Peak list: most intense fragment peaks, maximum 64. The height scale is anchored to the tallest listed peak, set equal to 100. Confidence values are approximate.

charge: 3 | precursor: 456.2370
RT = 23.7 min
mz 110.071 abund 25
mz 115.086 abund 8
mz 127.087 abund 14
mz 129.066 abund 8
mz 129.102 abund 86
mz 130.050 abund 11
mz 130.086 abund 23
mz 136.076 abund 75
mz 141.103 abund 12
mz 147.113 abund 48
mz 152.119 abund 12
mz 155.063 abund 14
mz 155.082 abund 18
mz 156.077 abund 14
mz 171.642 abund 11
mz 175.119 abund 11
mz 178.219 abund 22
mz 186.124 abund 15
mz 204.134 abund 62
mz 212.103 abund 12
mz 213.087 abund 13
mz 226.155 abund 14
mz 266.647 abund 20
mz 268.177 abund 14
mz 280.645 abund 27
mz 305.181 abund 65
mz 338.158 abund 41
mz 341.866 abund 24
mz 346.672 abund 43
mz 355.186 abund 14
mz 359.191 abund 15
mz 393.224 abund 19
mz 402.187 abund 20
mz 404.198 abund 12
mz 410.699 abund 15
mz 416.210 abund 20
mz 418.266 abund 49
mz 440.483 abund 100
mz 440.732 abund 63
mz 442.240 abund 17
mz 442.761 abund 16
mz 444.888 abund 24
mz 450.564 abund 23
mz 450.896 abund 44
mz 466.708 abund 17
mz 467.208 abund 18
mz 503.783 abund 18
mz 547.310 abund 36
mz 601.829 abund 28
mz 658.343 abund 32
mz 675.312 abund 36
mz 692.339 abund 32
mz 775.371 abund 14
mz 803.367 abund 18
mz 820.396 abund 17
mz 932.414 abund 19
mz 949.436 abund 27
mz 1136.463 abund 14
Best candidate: KRYEDQELTGK
How sure: 0.99
PTMs: none
Chemical formula: C58H95N17O21
Precursor error: +0.2 ppm
Share of listed intensity explained: 56%
Bonds covered: 6 of 10
Protein: Tyrosine-protein kinase BAZ1B (BAZ1B, Q9UIG0)
Residues: 578-588
Measured neutral mass: 1365.689 Da
Fragment assignments: [(147.113, "y1 +K"), (204.134, "y2 +G"), (305.181, "y3 +T"), (418.266, "y4 +L"), (547.310, "y5 +E"), (692.339, "b5"), (346.672, "b5++"), (820.396, "b6 +Q"), (410.699, "b6++"), (949.436, "b7 +E"), (129.102, "y1-H2O"), (130.086, "y1-NH3"), (186.124, "y2-H2O"), (658.343, "y6-NH3"), (268.177, "b2-NH3"), (280.645, "b4-NH3++"), (675.312, "b5-NH3"), (338.158, "b5-NH3++"), (803.367, "b6-NH3"), (402.187, "b6-NH3++"), (932.414, "b7-NH3"), (466.708, "b7-NH3++"), (450.564, "parent-NH3+++"), (136.076, "imm Y"), (467.208, "b7-NH3++ isotope")]

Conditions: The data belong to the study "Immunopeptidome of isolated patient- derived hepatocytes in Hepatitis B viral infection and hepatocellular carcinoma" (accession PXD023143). Origin (species): Homo sapiens. No protease was used to prepare these peptides. MS2 spectra: HCD, acquired on Orbitrap Fusion Lumos.